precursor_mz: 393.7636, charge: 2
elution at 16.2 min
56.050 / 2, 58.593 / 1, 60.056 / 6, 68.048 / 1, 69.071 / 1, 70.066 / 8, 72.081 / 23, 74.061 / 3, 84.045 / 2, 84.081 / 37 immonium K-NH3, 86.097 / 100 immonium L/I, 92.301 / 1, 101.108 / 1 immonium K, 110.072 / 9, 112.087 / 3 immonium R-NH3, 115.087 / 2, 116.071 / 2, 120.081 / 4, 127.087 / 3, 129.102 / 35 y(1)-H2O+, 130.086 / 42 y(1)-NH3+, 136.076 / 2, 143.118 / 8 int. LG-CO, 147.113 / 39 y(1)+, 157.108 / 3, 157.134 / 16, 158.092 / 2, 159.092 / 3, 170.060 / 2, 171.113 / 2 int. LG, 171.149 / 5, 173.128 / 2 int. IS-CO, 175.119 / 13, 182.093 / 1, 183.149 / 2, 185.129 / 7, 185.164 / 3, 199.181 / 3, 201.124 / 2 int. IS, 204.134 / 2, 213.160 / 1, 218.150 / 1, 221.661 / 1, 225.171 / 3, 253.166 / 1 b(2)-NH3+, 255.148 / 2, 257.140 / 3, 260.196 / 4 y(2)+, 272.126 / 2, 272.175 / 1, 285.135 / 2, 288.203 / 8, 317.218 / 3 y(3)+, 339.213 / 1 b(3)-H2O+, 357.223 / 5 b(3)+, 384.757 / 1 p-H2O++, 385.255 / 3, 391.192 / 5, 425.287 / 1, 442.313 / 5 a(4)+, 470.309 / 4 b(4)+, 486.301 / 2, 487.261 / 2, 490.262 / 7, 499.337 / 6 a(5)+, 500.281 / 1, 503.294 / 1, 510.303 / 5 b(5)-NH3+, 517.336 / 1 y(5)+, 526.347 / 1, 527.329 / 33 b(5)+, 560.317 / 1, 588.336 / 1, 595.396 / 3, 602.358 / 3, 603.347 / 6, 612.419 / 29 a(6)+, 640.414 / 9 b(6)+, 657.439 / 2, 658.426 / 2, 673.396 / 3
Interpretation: RISLGLK
Estimated confidence: 98%
Chemical formula: C35H67N11O9
Monoisotopic mass: 785.5123 Da
Explained intensity: 66%
Bonds covered: 5 of 6
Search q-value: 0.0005
Precursor neutral mass: 785.513 Da
Stretches of unproven order: R1-I2

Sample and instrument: The protease used was trypsin. Fragmentation type: HCD.